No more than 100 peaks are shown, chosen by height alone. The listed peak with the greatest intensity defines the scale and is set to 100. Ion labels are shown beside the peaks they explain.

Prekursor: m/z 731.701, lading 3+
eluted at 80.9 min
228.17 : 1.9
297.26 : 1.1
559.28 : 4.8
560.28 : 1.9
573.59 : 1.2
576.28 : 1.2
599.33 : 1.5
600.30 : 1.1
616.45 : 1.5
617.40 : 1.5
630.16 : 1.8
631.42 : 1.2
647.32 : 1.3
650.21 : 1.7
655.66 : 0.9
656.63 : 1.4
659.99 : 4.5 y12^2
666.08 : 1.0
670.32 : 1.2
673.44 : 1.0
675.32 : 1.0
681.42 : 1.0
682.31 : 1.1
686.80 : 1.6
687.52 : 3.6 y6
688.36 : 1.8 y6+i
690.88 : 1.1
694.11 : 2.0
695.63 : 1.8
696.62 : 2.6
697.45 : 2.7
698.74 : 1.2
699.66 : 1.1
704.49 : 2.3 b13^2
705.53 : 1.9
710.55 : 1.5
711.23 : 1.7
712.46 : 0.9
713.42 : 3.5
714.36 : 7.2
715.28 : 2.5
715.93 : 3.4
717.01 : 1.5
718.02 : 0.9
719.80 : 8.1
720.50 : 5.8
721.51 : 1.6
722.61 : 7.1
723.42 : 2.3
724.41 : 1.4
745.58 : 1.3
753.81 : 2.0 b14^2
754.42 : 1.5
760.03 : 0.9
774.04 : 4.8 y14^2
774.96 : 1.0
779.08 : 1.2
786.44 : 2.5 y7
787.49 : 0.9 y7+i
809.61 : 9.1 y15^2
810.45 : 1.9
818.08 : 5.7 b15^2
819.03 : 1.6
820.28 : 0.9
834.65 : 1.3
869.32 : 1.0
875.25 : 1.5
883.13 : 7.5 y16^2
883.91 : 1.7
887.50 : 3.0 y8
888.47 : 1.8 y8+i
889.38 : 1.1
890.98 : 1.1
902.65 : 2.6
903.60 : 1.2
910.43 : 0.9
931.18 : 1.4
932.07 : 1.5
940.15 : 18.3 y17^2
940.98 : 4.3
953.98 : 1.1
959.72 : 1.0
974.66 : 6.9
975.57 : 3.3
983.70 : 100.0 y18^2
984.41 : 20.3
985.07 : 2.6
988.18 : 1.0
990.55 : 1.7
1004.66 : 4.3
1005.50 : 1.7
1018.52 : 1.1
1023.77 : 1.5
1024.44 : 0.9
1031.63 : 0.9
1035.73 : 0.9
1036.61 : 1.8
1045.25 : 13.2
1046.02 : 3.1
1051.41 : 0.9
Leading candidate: NLSNFAVEGDKMTVQPSVEK (99%)
PTMs: none
Molecular formula: C94H153N25O33S
Intensity explained: 46%
Bonds covered: 10 of 19
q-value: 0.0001
Precursor neutral mass: 2192.081 Da

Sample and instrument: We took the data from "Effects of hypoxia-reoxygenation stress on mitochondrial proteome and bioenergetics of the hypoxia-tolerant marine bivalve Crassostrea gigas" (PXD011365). Sample origin: Magallana gigas. Sample details: material: gill mitochondria; extract: phosphoprotein-enriched mitochondrial proteins. Protein cleavage by trypsin. Dissociation method: CID. Fragment tolerance: 0.5 m/z.